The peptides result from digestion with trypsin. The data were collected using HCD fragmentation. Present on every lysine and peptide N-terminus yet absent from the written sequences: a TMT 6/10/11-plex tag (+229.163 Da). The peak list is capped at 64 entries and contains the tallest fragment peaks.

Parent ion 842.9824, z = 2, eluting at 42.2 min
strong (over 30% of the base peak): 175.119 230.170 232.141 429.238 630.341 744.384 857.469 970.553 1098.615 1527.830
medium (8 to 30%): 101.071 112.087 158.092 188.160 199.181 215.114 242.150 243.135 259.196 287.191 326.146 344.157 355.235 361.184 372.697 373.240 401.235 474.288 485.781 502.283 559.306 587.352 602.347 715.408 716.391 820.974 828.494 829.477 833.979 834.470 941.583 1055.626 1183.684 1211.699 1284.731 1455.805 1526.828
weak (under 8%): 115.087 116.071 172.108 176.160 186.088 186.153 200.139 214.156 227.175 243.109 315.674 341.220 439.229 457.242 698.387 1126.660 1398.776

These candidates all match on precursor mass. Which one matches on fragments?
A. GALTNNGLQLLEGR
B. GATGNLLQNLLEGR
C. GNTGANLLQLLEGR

C, peptide GNTGANLLQLLEGR.

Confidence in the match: secure, 99%
Annotation: 744.384: b6 | 232.141: y2 | 230.170: intact tag | 857.469: b7 | 175.119: y1 | 970.553: b8 | 630.341: b5 | 1098.615: b9 | 834.470: precursor-NH3++ | 401.235: b2 | 559.306: b4 | 287.191: b1 | 1183.684: y11 | 242.150: internal LQ | 158.092: y1-NH3 | 829.477: a7 | 502.283: b3 | 373.240: a2 | 602.347: a5 | 587.352: y5 | 101.071: imm(Q) | 361.184: y3 | 474.288: a3 | 355.235: internal LLQ | 1284.731: y12 | 833.979: precursor-H2O++ | 112.087: imm(R-NH3) | 215.114: y2-NH3 | 828.494: y7 | 716.391: a6 | 259.196: a1 | 1211.699: b10 | 715.408: y6 | 344.157: y3-NH3 | 1055.626: y9 | 941.583: y8 | 199.181: internal LL-CO | 243.135: internal LE | 1126.660: y10 | 214.156: internal LQ-CO | 186.088: internal AN | 227.175: internal LL | 457.242: y4-NH3 | 341.220: internal NLL | 243.109: internal GAN | 698.387: y6-NH3 | 1398.776: y13